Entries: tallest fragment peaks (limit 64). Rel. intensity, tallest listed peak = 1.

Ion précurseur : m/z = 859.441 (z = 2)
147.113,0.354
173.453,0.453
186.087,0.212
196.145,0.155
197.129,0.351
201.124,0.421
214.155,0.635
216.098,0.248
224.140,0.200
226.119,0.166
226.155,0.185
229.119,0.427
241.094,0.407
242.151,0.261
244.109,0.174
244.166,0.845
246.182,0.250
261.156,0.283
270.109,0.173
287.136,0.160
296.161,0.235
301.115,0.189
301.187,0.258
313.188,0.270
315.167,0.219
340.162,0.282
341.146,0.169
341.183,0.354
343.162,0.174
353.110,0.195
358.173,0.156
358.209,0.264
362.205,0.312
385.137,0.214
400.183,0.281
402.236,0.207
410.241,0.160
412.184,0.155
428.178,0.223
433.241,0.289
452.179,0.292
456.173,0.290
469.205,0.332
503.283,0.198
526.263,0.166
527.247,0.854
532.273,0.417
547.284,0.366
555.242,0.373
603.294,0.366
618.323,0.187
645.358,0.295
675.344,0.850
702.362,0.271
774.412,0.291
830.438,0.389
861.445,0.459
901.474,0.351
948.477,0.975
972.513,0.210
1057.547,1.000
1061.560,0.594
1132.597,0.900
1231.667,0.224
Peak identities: y1 +K 147.113, y2 +N 261.156, y3 +T 362.205, y4 +A 433.241, y5 +N 547.284, y6 +A 618.323, y7 +G 675.344, y8 +V 774.412, y9 +S 861.445, y10 +S 948.477, y11 +L 1061.560, y12 +A 1132.597, y13 +V 1231.667, b2 +VE 229.119, b3 +N 343.162, b4 +G 400.183, b5-H2O 469.205, a2 201.124, a3 315.167, int(NAT) 287.136, int(ENG) 301.115, int(NGSV) 358.173
Candidates, best first:
1. VENGSVALSSVGANATNK [99%]
PTMs: none | Molecular formula: C70H120N22O28 | Explained intensity: 39% | Cleavages seen: 16 of 17 | Taxon: Fusobacterium nucleatum | Measured neutral mass: 1716.867 Da

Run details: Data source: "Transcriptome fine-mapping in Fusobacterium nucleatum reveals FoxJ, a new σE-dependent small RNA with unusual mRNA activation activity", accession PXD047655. Sample: Fusobacterium nucleatum subsp. nucleatum ATCC 23726. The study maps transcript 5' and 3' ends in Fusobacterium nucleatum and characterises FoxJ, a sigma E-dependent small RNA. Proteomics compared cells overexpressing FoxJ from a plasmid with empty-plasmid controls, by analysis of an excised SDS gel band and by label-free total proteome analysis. Conditions of this sample: strain: ATCC 23726; material: cells; genome: NZ_CP028109.1. The sample was digested using trypsin. The instrument was Orbitrap Fusion, and the fragmentation method was HCD.